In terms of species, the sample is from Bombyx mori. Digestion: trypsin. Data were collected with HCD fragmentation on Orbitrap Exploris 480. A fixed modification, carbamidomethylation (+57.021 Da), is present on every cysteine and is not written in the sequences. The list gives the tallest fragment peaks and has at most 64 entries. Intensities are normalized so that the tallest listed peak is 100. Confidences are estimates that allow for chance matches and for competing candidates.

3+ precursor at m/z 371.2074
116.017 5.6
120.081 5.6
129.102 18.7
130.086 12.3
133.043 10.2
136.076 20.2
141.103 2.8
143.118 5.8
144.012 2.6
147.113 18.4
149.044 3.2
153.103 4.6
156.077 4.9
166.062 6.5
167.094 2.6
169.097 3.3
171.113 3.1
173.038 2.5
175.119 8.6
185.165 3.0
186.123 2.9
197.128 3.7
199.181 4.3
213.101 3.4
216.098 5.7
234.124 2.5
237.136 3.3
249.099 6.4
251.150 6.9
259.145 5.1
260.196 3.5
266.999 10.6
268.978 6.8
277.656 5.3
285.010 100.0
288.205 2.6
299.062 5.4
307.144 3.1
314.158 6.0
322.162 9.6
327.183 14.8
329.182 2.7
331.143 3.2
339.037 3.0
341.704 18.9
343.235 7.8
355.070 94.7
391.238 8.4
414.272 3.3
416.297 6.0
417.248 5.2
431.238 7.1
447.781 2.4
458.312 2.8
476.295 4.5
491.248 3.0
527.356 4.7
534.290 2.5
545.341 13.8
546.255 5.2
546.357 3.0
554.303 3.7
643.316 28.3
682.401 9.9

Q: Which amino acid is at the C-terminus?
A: Lysine, symbol K.

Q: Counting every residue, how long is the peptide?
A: It has 9 residues.

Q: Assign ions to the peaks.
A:
129.102,y1-18
130.086,y1-17
133.043,a1
147.113,y1
331.143,b3
341.704,y5^2
391.238,y6^2
416.297,y3
447.781,y7^2
476.295,y8^2
545.341,y4
682.401,y5

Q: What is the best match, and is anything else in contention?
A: CGLVHELRK, probability 98%

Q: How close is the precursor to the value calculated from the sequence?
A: The expected m/z is 371.2062, making the error +3.2 ppm.

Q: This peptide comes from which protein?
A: Lysozyme (P48816), residues 24 to 32.

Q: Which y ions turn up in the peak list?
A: y1, y3, y4, y5, y6, y7 and y8.